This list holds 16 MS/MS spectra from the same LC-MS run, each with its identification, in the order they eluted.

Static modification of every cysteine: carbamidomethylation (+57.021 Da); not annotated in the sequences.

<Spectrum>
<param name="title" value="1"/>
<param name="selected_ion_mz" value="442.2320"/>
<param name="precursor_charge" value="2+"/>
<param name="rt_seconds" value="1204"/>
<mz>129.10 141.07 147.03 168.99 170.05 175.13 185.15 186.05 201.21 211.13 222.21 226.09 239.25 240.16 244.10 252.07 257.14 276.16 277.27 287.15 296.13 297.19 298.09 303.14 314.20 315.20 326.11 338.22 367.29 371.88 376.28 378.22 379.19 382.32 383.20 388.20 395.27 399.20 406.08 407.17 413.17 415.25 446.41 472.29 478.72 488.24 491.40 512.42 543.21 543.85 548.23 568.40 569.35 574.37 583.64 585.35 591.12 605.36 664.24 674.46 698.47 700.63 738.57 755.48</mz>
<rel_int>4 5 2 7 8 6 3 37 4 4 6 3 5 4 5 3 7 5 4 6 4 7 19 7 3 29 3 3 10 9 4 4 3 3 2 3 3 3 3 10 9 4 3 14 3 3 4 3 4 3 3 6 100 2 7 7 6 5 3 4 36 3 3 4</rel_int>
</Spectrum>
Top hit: ANEPPVEK
Probability: 0.99
Modifications: none; Error: +5.4 ppm
Peak annotations: 147.03 y1 | 276.16 y2 | 472.29 y4 | 569.35 y5 | 698.47 y6 | 407.17 y7 2+ | 186.05 b2 | 315.20 b3 | 129.10 y1-H2O | 168.99 b2-NH3 | 297.19 b3-H2O | 298.09 b3-NH3 | 287.15 a3

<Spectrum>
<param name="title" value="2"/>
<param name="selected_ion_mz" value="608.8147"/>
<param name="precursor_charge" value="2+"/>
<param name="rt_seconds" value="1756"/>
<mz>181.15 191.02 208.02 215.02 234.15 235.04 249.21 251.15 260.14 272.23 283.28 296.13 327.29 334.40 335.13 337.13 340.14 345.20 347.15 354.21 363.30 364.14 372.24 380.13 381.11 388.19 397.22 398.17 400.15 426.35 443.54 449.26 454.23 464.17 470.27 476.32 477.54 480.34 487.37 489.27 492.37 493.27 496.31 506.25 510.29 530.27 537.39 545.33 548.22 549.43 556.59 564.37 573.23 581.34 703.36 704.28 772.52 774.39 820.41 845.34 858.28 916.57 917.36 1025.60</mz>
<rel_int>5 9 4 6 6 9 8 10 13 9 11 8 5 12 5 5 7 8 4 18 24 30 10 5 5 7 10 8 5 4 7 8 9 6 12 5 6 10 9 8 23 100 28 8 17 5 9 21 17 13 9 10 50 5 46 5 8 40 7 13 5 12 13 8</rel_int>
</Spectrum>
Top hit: AAGTAAAPVSADSK
Probability: 0.99
Modifications: none; Error: +4.4 ppm
Peak annotations: 234.15 y2 | 703.36 y7 | 774.39 y8 | 845.34 y9 | 916.57 y10 | 573.23 y13 2+ | 372.24 b5 | 489.27 y5-H2O | 354.21 b5-H2O | 496.31 b7-H2O | 704.28 y7 M+1

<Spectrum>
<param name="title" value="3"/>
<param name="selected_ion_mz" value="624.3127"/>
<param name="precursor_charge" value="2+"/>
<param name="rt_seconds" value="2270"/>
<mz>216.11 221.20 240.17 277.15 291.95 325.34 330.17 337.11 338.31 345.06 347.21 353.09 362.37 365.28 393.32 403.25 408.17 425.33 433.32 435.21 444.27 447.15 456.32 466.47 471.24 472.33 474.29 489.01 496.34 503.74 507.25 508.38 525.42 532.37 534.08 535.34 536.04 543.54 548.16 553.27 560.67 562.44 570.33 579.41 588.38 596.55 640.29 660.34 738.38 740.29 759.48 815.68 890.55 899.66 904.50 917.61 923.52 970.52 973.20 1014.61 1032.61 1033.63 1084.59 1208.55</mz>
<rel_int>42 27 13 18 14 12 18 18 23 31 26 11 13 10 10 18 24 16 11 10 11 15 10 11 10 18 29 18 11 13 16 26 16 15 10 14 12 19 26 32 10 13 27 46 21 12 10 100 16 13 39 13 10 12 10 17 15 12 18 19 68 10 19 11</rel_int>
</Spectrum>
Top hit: NTDGTVSVEPTK
Probability: 0.99
Modifications: none; Error: +5.4 ppm
Peak annotations: 345.06 y3 | 474.29 y4 | 660.34 y6 | 759.48 y7 | 917.61 y9 | 1032.61 y10 | 216.11 b2 | 588.38 b6 | 456.32 y4-H2O | 471.24 b5-H2O | 472.33 b5-NH3 | 570.33 b6-H2O | 1084.59 b11-NH3 | 1033.63 y10 M+1

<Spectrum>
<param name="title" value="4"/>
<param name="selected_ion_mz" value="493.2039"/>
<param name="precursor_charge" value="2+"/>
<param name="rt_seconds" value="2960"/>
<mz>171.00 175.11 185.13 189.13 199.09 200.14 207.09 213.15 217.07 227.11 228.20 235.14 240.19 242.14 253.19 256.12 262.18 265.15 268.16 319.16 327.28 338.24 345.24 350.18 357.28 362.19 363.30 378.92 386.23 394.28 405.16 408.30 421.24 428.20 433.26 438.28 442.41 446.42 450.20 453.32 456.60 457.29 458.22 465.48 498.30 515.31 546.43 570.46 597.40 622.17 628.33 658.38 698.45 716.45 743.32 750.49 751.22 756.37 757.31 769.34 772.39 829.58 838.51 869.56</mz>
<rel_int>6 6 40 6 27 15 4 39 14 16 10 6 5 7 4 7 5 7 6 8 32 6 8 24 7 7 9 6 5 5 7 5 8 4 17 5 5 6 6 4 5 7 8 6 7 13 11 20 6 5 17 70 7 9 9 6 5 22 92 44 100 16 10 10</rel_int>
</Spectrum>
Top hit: SEGDFMGDK
Probability: 0.90
Modifications: none; Error: +7.5 ppm
Peak annotations: 262.18 y2 | 319.16 y3 | 450.20 y4 | 597.40 y5 | 769.34 y7 | 217.07 b2 | 433.26 y4-NH3 | 751.22 y7-H2O | 199.09 b2-H2O | 256.12 b3-H2O | 189.13 a2

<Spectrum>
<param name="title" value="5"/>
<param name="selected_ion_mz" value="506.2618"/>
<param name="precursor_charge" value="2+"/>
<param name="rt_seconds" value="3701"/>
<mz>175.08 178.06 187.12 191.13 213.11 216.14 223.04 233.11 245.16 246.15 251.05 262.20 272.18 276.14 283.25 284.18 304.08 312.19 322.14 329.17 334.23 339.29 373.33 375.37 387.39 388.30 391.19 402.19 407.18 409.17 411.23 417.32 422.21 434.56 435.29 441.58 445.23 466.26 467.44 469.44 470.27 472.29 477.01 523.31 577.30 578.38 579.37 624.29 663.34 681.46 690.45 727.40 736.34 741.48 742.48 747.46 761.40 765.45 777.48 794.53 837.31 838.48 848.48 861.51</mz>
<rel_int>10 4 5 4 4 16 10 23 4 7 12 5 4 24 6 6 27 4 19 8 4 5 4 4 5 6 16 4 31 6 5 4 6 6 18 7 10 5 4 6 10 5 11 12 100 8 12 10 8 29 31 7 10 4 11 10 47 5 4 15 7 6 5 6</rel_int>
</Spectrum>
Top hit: YSAISVDTR
Probability: 0.99
Modifications: none; Error: +5.7 ppm
Peak annotations: 175.08 y1 | 276.14 y2 | 391.19 y3 | 577.30 y5 | 690.45 y6 | 761.40 y7 | 848.48 y8 | 251.05 b2 | 322.14 b3 | 435.29 b4 | 736.34 b7 | 837.31 b8 | 472.29 y4-H2O | 233.11 b2-H2O | 304.08 b3-H2O | 223.04 a2 | 407.18 a4 | 578.38 y5 M+1

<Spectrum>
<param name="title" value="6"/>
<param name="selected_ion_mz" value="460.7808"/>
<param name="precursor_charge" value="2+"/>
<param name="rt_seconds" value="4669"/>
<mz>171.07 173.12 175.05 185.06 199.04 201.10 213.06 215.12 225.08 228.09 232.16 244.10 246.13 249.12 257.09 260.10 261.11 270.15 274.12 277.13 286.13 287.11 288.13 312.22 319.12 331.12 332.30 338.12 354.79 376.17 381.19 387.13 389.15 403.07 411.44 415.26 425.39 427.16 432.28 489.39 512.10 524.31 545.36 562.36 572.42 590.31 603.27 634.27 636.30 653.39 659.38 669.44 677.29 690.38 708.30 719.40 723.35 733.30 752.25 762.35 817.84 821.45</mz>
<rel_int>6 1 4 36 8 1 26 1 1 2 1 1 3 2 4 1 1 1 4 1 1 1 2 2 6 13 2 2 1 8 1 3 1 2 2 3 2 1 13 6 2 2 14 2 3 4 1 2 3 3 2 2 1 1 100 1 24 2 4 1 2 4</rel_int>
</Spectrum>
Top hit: VLYLTSPK
Probability: 0.99
Modifications: none; Error: +10.0 ppm
Peak annotations: 331.12 y3 | 432.28 y4 | 545.36 y5 | 708.30 y6 | 821.45 y7 | 213.06 b2 | 376.17 b3 | 489.39 b4 | 590.31 b5 | 415.26 y4-NH3 | 572.42 b5-H2O | 185.06 a2

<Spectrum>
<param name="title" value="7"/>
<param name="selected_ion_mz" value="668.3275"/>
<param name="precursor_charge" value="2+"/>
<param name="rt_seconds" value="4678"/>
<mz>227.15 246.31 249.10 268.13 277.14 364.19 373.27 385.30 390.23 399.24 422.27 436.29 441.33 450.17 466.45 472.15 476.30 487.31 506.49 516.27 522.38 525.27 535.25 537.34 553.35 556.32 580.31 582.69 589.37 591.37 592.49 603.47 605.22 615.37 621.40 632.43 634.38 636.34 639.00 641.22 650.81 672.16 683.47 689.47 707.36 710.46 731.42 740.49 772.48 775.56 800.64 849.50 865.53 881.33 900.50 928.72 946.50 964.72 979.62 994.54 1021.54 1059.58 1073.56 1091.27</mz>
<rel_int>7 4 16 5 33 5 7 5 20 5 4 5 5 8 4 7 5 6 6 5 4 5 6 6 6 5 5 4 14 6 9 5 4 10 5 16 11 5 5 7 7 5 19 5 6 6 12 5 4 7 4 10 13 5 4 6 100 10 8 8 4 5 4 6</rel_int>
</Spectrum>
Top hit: YLIPAADNDESK
Probability: 0.90
Modifications: none; Error: +3.8 ppm
Peak annotations: 592.49 y5 | 707.36 y6 | 849.50 y8 | 946.50 y9 | 1059.58 y10 | 277.14 b2 | 390.23 b3 | 487.31 b4 | 689.47 y6-H2O | 249.10 a2

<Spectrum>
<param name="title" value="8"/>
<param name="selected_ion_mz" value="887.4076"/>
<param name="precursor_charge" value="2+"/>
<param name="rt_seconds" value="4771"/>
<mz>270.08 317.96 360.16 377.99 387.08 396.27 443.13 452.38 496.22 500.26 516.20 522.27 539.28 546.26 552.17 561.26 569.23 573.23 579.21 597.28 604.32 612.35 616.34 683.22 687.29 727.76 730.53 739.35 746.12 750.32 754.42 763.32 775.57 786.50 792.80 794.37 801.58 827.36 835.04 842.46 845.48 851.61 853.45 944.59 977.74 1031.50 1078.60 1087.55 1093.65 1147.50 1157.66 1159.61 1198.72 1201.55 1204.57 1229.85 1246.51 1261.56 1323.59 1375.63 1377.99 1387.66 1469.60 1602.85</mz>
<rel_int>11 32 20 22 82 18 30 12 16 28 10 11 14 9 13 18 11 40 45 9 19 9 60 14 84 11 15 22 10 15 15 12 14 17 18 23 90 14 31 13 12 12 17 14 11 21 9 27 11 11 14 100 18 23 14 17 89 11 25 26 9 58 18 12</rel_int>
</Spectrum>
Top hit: TAPEESPEFVNGEPDR
Probability: 0.99
Modifications: none; Error: +8.6 ppm
Peak annotations: 387.08 y3 | 516.20 y4 | 573.23 y5 | 687.29 y6 | 786.50 y7 | 1159.61 y10 | 1246.51 y11 | 1375.63 y12 | 801.58 y14 2+ | 270.08 b3 | 1087.55 b10 | 1201.55 b11 | 1387.66 b13 | 597.28 b6-H2O | 500.26 a5

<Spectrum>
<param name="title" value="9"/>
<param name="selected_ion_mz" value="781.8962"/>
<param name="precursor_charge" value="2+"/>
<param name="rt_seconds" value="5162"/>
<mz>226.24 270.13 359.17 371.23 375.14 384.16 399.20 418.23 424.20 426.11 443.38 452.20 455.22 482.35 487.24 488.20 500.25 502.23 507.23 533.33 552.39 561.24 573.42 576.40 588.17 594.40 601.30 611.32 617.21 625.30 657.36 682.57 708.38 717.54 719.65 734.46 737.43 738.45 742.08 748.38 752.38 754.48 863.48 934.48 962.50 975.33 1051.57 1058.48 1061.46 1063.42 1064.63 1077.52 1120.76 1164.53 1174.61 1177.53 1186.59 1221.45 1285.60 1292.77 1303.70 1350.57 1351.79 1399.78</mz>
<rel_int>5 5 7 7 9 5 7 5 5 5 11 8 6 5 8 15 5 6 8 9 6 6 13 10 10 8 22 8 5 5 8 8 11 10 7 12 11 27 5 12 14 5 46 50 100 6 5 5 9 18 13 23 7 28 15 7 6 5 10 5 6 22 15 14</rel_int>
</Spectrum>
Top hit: LVGETEADCTQVLK
Probability: 0.99
Modifications: only the fixed ones; Error: +7.7 ppm
Peak annotations: 359.17 y3 | 487.24 y4 | 748.38 y6 | 863.48 y7 | 934.48 y8 | 1063.42 y9 | 1164.53 y10 | 1350.57 y12 | 270.13 b3 | 399.20 b4 | 500.25 b5 | 975.33 b9 | 1303.70 b12 | 482.35 b5-H2O | 611.32 b6-H2O | 1058.48 b10-H2O | 1186.59 b11-H2O | 1285.60 b12-H2O | 371.23 a4 | 601.30 a6

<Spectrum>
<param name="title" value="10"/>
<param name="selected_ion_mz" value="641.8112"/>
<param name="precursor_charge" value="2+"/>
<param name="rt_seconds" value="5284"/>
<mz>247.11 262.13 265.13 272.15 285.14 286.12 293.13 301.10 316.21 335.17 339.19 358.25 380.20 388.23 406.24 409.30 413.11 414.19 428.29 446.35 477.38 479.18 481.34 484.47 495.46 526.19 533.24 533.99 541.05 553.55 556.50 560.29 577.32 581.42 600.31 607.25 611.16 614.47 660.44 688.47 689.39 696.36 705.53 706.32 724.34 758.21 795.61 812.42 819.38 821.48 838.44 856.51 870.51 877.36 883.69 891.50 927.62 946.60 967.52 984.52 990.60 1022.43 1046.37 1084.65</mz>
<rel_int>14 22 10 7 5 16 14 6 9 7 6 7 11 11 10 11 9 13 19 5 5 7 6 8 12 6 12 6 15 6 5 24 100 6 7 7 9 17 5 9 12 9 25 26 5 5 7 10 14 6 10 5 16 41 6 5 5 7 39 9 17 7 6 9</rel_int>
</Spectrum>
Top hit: EYLGDQPAFSR
Probability: 0.99
Modifications: none; Error: +6.9 ppm
Peak annotations: 262.13 y2 | 409.30 y3 | 577.32 y5 | 705.53 y6 | 877.36 y8 | 990.60 y9 | 293.13 b2 | 406.24 b3 | 706.32 b6 | 388.23 b3-H2O | 689.39 b6-NH3 | 856.51 b8-H2O | 265.13 a2 | 560.29 b5-H2O or y5-NH3

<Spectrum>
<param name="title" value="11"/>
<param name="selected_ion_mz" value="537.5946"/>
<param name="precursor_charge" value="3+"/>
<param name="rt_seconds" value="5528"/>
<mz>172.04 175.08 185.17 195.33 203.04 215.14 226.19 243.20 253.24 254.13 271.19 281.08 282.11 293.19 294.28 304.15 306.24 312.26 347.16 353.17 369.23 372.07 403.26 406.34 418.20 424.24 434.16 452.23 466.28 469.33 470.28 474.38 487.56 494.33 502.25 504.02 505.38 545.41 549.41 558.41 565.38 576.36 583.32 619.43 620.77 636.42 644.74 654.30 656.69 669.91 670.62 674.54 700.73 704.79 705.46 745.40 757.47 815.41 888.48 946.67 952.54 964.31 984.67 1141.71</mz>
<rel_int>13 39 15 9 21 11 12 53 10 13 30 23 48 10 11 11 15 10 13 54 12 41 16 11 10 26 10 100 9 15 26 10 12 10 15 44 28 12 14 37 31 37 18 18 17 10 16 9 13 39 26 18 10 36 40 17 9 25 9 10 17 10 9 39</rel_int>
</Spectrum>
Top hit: DSPAVLADHEAAQMR
Probability: 0.99
Modifications: none; Error: +6.3 ppm
Peak annotations: 306.24 y2 | 434.16 y3 | 505.38 y4 | 253.24 y4 2+ | 576.36 y5 | 705.46 y6 | 1141.71 y10 | 620.77 y11 2+ | 656.69 y12 2+ | 704.79 y13 2+ | 203.04 b2 | 470.28 b5 | 583.32 b6 | 654.30 b7 | 558.41 y5-H2O | 185.17 b2-H2O | 452.23 b5-H2O | 565.38 b6-H2O | 636.42 b7-H2O | 888.48 b9-H2O | 175.08 y1 or a2 | 353.17 b4-H2O or y6 2+

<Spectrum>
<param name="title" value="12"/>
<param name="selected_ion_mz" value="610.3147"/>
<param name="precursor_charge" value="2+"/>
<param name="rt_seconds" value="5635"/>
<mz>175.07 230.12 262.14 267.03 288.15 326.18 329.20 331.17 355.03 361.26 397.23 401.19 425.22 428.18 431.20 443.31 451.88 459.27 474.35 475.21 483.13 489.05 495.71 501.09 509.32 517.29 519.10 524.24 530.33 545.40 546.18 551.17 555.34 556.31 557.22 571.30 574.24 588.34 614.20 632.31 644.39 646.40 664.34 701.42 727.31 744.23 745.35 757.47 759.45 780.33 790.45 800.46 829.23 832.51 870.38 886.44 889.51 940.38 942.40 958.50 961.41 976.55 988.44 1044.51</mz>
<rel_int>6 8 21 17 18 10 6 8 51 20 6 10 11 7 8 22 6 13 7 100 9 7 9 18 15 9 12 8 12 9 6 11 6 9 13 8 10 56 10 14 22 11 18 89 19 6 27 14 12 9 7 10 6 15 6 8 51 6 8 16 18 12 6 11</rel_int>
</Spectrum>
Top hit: ADGSGMLINVSR
Probability: 0.99
Modifications: none; Error: +10.0 ppm
Peak annotations: 175.07 y1 | 262.14 y2 | 361.26 y3 | 475.21 y4 | 588.34 y5 | 701.42 y6 | 832.51 y7 | 889.51 y8 | 976.55 y9 | 489.05 y9 2+ | 517.29 y10 2+ | 331.17 b4 | 519.10 b6 | 632.31 b7 | 745.35 b8 | 958.50 b10 | 571.30 y5-NH3 | 501.09 b6-H2O | 614.20 b7-H2O | 727.31 b8-H2O | 940.38 b10-H2O

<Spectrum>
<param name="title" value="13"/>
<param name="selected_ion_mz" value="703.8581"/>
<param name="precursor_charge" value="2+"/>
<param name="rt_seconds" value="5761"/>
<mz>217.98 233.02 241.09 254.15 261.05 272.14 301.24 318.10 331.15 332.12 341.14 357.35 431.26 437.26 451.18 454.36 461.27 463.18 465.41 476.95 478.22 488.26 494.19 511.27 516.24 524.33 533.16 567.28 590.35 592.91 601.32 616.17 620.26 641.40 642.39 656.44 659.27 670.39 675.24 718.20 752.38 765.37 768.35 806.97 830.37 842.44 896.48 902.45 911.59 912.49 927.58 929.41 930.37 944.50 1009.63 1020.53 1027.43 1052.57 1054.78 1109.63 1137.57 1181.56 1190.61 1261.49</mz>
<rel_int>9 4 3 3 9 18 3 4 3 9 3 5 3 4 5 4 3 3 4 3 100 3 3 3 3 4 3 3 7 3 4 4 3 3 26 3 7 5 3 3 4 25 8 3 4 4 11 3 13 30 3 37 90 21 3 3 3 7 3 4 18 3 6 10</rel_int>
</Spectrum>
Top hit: LHEYVSTVPYAQ
Probability: 0.90
Modifications: none; Error: +9.9 ppm
Peak annotations: 217.98 y2 | 478.22 y4 | 765.37 y7 | 1027.43 y9 | 642.39 b5 | 830.37 b7 | 929.41 b8 | 461.27 y4-NH3 | 233.02 b2-H2O | 911.59 b8-H2O

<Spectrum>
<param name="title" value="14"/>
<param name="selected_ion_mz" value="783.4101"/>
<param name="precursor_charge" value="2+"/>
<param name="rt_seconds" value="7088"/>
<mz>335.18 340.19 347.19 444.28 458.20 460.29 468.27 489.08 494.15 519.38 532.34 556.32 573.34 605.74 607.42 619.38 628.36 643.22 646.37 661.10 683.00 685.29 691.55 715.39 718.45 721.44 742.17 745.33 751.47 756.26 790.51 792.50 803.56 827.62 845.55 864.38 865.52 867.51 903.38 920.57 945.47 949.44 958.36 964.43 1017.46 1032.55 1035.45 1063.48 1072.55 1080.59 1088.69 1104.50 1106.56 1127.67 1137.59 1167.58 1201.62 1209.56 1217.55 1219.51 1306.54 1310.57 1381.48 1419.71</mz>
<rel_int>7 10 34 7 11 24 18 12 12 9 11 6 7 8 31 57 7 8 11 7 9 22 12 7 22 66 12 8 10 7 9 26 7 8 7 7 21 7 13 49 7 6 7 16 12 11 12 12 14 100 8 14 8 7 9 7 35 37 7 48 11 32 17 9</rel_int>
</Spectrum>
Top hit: AIATECQANFISIK
Probability: 0.99
Modifications: only the fixed ones; Error: +8.8 ppm
Peak annotations: 347.19 y3 | 460.29 y4 | 607.42 y5 | 721.44 y6 | 792.50 y7 | 920.57 y8 | 1080.59 y9 | 1209.56 y10 | 605.74 y10 2+ | 1310.57 y11 | 691.55 y12 2+ | 646.37 b6 | 845.55 b8 | 1106.56 b10 | 1219.51 b11 | 1306.54 b12 | 1419.71 b13 | 903.38 y8-NH3 | 1063.48 y9-NH3 | 340.19 b4-NH3 | 468.27 b5-H2O | 628.36 b6-H2O | 756.26 b7-H2O | 1201.62 b11-H2O | 458.20 a5

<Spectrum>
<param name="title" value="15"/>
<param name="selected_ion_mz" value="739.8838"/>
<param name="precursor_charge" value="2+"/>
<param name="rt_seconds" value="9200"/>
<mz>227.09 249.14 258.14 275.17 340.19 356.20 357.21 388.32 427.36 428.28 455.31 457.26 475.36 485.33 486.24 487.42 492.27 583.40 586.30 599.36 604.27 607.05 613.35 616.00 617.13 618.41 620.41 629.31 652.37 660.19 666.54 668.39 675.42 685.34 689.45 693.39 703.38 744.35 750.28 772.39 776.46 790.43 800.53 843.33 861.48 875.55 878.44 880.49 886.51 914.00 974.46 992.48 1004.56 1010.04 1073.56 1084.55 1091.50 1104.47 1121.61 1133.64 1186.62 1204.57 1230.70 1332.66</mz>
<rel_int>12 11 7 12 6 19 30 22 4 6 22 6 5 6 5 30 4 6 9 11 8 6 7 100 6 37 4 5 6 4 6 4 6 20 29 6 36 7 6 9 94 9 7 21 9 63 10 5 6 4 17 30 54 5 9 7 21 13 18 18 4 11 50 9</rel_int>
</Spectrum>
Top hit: FTPEEVSAMVLQK
Probability: 0.99
Modifications: none; Error: +3.0 ppm
Peak annotations: 275.17 y2 | 388.32 y3 | 487.42 y4 | 618.41 y5 | 689.45 y6 | 776.46 y7 | 875.55 y8 | 1004.56 y9 | 1133.64 y10 | 1230.70 y11 | 616.00 y11 2+ | 666.54 y12 2+ | 249.14 b2 | 475.36 b4 | 604.27 b5 | 703.38 b6 | 790.43 b7 | 861.48 b8 | 992.48 b9 | 1091.50 b10 | 1204.57 b11 | 1332.66 b12 | 258.14 y2-NH3 | 457.26 b4-H2O | 586.30 b5-H2O | 685.34 b6-H2O | 772.39 b7-H2O | 974.46 b9-H2O | 1073.56 b10-H2O | 1186.62 b11-H2O | 675.42 a6

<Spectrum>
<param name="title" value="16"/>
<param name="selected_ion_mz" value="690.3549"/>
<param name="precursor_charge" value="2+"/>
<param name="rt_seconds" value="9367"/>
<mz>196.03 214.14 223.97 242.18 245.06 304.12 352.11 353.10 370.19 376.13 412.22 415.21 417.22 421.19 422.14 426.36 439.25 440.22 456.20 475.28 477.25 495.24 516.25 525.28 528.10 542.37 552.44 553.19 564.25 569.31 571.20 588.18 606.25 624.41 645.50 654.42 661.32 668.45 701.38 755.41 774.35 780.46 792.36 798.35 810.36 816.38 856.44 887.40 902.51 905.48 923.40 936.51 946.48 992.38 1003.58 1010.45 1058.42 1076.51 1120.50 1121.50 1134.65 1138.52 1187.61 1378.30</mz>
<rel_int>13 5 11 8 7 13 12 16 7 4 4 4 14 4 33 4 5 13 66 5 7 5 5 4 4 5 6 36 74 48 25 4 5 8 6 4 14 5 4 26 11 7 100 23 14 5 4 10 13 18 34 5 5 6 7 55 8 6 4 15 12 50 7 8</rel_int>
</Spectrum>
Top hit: QIQSMIDFIER
Probability: 0.99
Modifications: none; Error: +2.7 ppm
Peak annotations: 304.12 y2 | 417.22 y3 | 564.25 y4 | 792.36 y6 | 923.40 y7 | 1010.45 y8 | 1138.52 y9 | 242.18 b2 | 370.19 b3 | 588.18 b5 | 701.38 b6 | 816.38 b7 | 1076.51 b9 | 661.32 y5-H2O | 774.35 y6-H2O | 905.48 y7-H2O | 992.38 y8-H2O | 1120.50 y9-H2O | 1121.50 y9-NH3 | 223.97 b2-H2O | 352.11 b3-H2O | 353.10 b3-NH3 | 439.25 b4-H2O | 440.22 b4-NH3 | 571.20 b5-NH3 | 798.35 b7-H2O | 946.48 b8-NH3 | 1058.42 b9-H2O | 1187.61 b10-H2O | 214.14 a2

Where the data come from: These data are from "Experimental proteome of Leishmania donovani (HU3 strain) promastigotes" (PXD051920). This sample is of Leishmania donovani origin. Recorded for this sample: strain: HU3; material: promastigote cells; time: mid-logarithmic growth phase; medium: RPMI with 10% fetal bovine serum and hemin. Enzyme: trypsin. Spectrometer: LTQ Orbitrap Velos. Expect fragment mass errors of up to 0.5 m/z.